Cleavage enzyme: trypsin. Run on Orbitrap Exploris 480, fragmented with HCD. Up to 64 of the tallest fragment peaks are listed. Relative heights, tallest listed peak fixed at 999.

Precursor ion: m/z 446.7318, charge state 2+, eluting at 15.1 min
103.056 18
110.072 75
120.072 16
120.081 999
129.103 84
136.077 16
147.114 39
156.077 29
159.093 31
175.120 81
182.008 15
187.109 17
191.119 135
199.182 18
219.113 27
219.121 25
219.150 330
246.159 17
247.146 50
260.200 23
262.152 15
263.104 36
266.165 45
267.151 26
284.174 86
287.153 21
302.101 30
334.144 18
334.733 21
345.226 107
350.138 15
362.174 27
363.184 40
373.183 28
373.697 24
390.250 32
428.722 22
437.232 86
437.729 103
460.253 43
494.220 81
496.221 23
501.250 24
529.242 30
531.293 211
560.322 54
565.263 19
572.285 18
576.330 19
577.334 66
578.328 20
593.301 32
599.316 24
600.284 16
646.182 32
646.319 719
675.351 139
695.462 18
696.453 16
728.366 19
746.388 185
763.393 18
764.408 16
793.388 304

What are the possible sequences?
- VFDADVAR	0.99

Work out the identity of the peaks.
120.081 is imm(F) | 646.319 is y6+ | 219.150 is a2+ | 793.388 is y7+ | 531.293 is y5+ | 345.226 is y3+ | 437.729 is prec-H2O++ | 175.120 is y1+ | 247.146 is b2+ | 460.253 is y4+ | 263.104 is internal FD | 302.101 is internal DAD | 362.174 is b3+ | 334.144 is internal FDA | 246.159 is y2+

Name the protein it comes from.
Peptidoglycan synthetase (C3Y92_05255, A0A4P6HHS4, Solidesulfovibrio carbinolicus), residues 458 to 465.

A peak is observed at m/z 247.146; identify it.
The ion b2+ gives the peak at m/z 247.146; it corresponds to the first 2 residues (VF), charge 1+.

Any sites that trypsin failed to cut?
None present.